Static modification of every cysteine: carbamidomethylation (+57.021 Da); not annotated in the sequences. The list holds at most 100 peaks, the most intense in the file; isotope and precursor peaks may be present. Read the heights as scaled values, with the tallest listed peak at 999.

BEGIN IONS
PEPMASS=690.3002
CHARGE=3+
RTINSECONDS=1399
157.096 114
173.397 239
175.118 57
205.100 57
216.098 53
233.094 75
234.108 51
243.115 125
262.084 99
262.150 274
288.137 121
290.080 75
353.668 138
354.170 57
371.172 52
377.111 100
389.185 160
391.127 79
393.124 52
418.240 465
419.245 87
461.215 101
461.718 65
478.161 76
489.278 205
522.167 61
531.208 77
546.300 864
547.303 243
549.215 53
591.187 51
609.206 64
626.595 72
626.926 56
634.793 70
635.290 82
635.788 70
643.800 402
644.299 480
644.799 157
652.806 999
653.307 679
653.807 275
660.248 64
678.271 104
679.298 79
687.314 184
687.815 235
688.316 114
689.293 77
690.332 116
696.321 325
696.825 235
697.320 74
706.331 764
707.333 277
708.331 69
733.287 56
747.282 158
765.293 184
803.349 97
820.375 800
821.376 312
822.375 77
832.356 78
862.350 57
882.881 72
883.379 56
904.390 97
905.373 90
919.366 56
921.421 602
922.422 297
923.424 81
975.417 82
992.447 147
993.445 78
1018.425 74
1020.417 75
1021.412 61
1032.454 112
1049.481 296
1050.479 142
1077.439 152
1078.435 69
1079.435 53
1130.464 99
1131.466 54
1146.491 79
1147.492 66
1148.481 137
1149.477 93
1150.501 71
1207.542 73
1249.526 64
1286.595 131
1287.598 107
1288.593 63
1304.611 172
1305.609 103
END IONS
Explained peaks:
157.096 b2
175.118 y1
205.100 internal MT-CO
216.098 internal TN
233.094 internal MT
262.084 internal TC
262.150 y2
288.137 b3
290.080 internal CE
353.668 y7++
354.170 y7++ 13C
371.172 b4-H2O
377.111 internal CES
389.185 b4
391.127 internal TCE
393.124 internal MTC
418.240 y4
419.245 y4 13C
461.215 y9++
461.718 y9++ 13C
478.161 internal TCES
489.278 y5
522.167 internal MTCE
531.208 b5-H2O
546.300 y6
547.303 y6 13C
549.215 b5
643.800 y14-H2O++
644.299 y14-NH3++
644.799 y14-NH3++ 13C
652.806 y14++
653.307 y14++ 13C
653.807 y14++ 13C2
660.248 b6-H2O
678.271 b6
687.314 y15-H2O++
687.815 y15-NH3++
688.316 y15-NH3++ 13C
696.321 y15++
696.825 y15++ 13C
697.320 y15++ 13C2
706.331 y7
707.333 y7 13C
708.331 y7 13C2
747.282 b7-H2O
765.293 b7
803.349 y8-NH3
820.375 y8
821.376 y8 13C
822.375 y8 13C2
832.356 y17-NH3++
862.350 b8
882.881 y18-NH3++
883.379 y18-NH3++ 13C
904.390 y9-NH3
919.366 b9
921.421 y9
922.422 y9 13C
923.424 y9 13C2
975.417 y10-NH3
992.447 y10
993.445 y10 13C
1020.417 b10
1021.412 b10 13C
1032.454 y11-NH3
1049.481 y11
1050.479 y11 13C
1077.439 b11
1078.435 b11 13C
1079.435 b11 13C2
1130.464 b12-H2O
1131.466 b12-H2O 13C
1148.481 b12
1149.477 b12 13C
1207.542 y13
1249.526 b13
1286.595 y14-H2O
1287.598 y14-H2O 13C
1288.593 y14-H2O 13C2
1304.611 y14
1305.609 y14 13C
Proposed sequence: GVMTCESPGTGATNCGAGVSR (0.99)
Modified residues: only the fixed ones; Formula: C79H133N27O32S3; Theoretical neutral mass: 2067.8772 Da; Error: +0.8 ppm; Intensity explained: 90%; Cleavages seen: 18 of 20; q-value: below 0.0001; From protein: Periplasmic oligopeptide-binding protein (oppA, A0A0D8FXN5); Species: Ferrimicrobium acidiphilum; Neutral mass: 2067.879 Da; Residues whose order the peaks leave open: G1-V2, G18-V19

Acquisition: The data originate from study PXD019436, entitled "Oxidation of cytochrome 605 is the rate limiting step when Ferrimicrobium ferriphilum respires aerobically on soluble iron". Sampled organism(s): Ferrimicrobium acidiphilum DSM 19497. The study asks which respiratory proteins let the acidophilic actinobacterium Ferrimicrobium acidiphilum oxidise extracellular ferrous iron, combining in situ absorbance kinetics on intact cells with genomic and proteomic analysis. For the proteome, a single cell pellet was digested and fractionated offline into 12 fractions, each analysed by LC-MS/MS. Recorded for this sample: run type: fraction series; strain: DSM 19497; material: cells; fraction: basic reverse phase fraction 05. Digestion of the proteins employed trypsin. Tandem mass spectra were obtained on Orbitrap Fusion by means of HCD fragmentation.